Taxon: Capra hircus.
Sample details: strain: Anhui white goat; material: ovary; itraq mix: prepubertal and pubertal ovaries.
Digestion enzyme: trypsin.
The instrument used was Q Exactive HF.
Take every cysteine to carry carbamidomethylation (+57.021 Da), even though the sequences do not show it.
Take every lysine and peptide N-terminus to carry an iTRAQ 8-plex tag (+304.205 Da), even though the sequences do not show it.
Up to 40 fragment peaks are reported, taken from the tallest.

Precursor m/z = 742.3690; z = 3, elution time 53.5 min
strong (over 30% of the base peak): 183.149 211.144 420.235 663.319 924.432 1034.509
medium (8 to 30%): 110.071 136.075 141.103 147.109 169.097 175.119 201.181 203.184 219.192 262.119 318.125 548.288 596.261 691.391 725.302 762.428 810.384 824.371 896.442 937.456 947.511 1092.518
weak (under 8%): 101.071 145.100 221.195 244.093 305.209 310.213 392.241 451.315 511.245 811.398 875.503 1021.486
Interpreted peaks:
175.12	y1 +R
596.26	y4 +NFC
725.30	y5 +E
824.37	y6 +V
937.46	y7 +L
1034.51	y8 +P
420.24	b1 +D
548.29	b2 +Q
663.32	b3 +D
810.38	b4 +F
924.43	b5 +N
1021.49	b6 +P
1092.52	b7 +A
318.13	y2-NH3
392.24	a1
896.44	a5
141.10	internal PA-CO
169.10	internal PA
183.15	internal PL-CO
211.14	internal PL
244.09	internal QD
262.12	internal FN
310.21	internal VPL
101.07	imm. Q
305.21	intact tag
Leading candidate: DQDFNPAVPLVENFCR
Assignment confidence: confident, 99%
Modifications: only the fixed ones | Chemical formula: C91[13C]7H149N26[15N]O30S | Precursor mass error: -1.7 ppm | Bonds covered: 13 of 15 | Protein: Prothrombin (F2, A0A452FX21) | Protein's organism: Capra hircus | Residues the ladder does not order: N13-C15